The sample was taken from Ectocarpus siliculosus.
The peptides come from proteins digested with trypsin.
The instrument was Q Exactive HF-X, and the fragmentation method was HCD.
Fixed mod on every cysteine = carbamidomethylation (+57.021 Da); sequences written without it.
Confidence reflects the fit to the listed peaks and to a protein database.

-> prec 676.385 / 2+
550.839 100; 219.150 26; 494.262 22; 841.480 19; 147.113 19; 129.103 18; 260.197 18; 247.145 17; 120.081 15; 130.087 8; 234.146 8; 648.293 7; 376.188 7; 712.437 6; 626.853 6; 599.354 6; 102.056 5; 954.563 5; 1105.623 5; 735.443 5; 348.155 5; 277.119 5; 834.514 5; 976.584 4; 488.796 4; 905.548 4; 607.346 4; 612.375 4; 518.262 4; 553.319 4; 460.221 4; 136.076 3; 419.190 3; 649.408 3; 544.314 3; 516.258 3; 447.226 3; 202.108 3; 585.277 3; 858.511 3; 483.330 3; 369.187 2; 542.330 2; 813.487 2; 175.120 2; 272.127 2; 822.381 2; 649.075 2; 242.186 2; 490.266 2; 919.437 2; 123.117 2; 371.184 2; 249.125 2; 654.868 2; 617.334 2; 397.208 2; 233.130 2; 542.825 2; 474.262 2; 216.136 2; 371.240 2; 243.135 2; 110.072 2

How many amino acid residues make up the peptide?
Residues: 12.

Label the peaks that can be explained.
147.11 = y1 +K; 234.15 = y2 +S; 397.21 = y3 +Y; 494.26 = y4 +P; 607.35 = y5 +I; 735.44 = y6 +K; 834.51 = y7 +V; 905.55 = y8 +A; 976.58 = y9 +A; 488.80 = y9++; 1105.62 = y10 +E; 553.32 = y10++; 626.85 = y11++ +F; 247.15 = b2 +VF; 376.19 = b3 +E; 447.23 = b4 +A; 518.26 = b5 +A; 617.33 = b6 +V; 858.51 = b8 +KI; 129.10 = y1-H2O; 130.09 = y1-NH3; 216.14 = y2-H2O; 544.31 = y10-H2O++; 841.48 = b8-NH3; 219.15 = a2; 490.27 = a5; 242.19 = int KI; 249.13 = int FE-CO; 272.13 = int EAA; 277.12 = int FE; 348.16 = int FEA; 419.19 = int FEAA; 102.06 = imm(E); 120.08 = imm(F); 136.08 = imm(Y)

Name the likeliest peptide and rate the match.
VFEAAVKIPYSK
Confidence: confident, 99%

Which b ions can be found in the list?
b2, b3, b4, b5, b6 and b8.